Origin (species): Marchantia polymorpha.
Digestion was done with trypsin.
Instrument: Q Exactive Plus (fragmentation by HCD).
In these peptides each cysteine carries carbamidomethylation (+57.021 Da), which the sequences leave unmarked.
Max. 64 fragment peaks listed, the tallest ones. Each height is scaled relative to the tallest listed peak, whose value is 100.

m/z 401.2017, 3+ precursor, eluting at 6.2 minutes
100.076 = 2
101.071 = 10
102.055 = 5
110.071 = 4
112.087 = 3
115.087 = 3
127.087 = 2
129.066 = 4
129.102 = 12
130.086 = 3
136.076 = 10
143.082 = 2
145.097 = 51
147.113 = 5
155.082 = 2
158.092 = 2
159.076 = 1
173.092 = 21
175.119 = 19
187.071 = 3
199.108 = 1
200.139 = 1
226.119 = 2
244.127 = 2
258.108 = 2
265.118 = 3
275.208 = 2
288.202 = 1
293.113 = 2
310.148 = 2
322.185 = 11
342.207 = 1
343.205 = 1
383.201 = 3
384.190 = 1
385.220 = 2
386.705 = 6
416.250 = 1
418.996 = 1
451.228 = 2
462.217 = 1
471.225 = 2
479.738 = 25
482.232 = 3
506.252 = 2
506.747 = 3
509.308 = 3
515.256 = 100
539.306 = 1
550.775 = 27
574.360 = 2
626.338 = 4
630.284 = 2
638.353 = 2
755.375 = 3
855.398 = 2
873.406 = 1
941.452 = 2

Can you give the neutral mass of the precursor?
The calculation (m/z − 1.00728) × 3 returns 1200.583 Da.

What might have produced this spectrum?
TAAGEESRPQR
Certainty: 99%

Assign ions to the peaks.
y1 175.119
y5++ 322.185
y6++ 386.705
y7++ 451.228
y8++ 479.738
y9++ 515.256
y10++ 550.775
b2 173.092
b3 244.127
y1-NH3 158.092
y3-NH3 383.201
y4-NH3 539.306
y5-NH3 626.338
y6-NH3 755.375
y8-NH3++ 471.225
y9-H2O++ 506.252
y9-NH3++ 506.747
b2-H2O 155.082
b3-H2O 226.119
a2 145.097
AA-CO internal 115.087
AG internal 129.066
AA internal 143.082
GE-CO internal 159.076
GE internal 187.071
AGE internal 258.108
immonium Q 101.071
immonium E 102.055
immonium R-NH3 112.087

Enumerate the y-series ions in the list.
y1, y5, y6, y7, y8, y9 and y10.

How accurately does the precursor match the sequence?
With a calculated m/z of 401.2022, the error comes to -1.2 ppm.

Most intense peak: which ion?
m/z 515.256 = y9++; the last 9 residues (AGEESRPQR), charge 2+.

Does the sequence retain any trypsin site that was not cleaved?
Count: 0.